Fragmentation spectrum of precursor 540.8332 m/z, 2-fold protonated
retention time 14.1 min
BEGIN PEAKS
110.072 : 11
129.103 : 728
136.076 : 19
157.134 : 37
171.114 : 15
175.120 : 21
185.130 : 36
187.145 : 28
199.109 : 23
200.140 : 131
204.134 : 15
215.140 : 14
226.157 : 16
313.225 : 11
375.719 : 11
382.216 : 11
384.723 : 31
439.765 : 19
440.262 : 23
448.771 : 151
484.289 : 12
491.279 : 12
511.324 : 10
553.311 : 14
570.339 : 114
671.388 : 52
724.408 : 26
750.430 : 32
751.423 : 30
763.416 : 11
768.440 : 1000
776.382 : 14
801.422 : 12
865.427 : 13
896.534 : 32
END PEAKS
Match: LAKPTPANLR
ID confidence: 99%
Precursor mass error: +6.2 ppm | Source protein: Adenylyl-sulfate reductase (DEACI_0465, A0A8S0XAH9) | Position in protein: 291-300 | Species: Acididesulfobacillus acetoxydans | Observed mass: 1079.652 Da | Termini: one end was not made by the enzyme
Fragment assignments: 157.134 a2 | 171.114 int. PT-CO | 175.120 y1 | 185.130 b2 | 199.109 int. PT | 200.140 int. AK | 226.157 int. KP | 313.225 b3 | 375.719 y7-H2O 2+ | 384.723 y7 2+ | 439.765 y8-H2O 2+ | 440.262 y8-NH3 2+ | 448.771 y8 2+ | 484.289 y9 2+ | 511.324 b5 | 553.311 y5-NH3 | 570.339 y5 | 671.388 y6 | 750.430 y7-H2O | 768.440 y7 | 896.534 y8

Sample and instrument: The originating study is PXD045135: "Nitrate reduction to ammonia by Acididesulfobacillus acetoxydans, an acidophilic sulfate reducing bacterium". The sample comes from Acididesulfobacillus acetoxydans. Sample conditions: strain: DSM 29876; material: cells; medium: anoxic basal medium with glycerol and yeast extract; time: mid-exponential phase; treatment: sulfate as electron acceptor (20 mM sulfate). For digestion, trypsin was used. Spectra from Orbitrap Exploris 480, fragmentation method HCD.